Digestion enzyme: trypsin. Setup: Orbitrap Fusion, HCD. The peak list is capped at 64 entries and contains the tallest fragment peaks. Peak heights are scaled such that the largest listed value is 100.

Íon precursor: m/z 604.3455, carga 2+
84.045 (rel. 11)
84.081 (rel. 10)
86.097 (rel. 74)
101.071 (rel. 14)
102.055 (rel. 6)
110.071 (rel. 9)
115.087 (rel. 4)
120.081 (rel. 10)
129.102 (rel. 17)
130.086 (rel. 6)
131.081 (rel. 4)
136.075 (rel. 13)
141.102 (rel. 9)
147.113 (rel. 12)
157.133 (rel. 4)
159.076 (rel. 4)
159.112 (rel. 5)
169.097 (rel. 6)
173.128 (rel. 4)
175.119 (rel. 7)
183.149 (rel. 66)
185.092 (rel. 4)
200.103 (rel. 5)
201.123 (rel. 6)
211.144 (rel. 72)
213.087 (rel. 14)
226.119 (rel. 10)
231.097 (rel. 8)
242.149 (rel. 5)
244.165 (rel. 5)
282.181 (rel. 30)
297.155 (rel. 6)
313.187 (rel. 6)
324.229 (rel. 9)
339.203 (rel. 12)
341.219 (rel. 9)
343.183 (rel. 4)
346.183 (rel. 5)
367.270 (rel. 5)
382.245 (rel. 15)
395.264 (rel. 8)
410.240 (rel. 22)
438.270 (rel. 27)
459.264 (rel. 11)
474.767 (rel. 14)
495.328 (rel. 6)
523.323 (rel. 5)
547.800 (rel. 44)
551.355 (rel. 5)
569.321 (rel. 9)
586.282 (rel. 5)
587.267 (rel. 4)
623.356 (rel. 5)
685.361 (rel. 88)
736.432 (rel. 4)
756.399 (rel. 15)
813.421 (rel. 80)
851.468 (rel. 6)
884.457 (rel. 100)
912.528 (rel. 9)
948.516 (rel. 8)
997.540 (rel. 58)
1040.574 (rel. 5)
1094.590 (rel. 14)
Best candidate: IPLAGAPEIGNR 99%
Modifications: none; Precursor error: +3.6 ppm; Cleavages seen: 9 of 11; Observed mass: 1206.676 Da; Stretches of unproven order: P7-E8, G10-N11
Annotation: 884.457 is y9; 685.361 is y6; 813.421 is y8; 86.097 is imm. L/I; 211.144 is b2; 183.149 is a2; 997.540 is y10; 547.800 is y11 2+; 282.181 is internal PLA; 410.240 is internal PLAGA; 756.399 is y7; 1094.590 is y11; 339.203 is internal PLAG; 84.045 is imm. E-H2O; 459.264 is y4; 226.119 is internal GAP; 141.102 is internal AP-CO; 324.229 is b3; 395.264 is b4; 175.119 is y1; 297.155 is internal AGAP; 495.328 is a6; 313.187 is internal LAGA; 102.055 is imm. E; 169.097 is internal AP; 200.103 is internal AGA; 367.270 is a4; 523.323 is b6; 346.183 is y3; 242.149 is internal LAG; 343.183 is y6 2+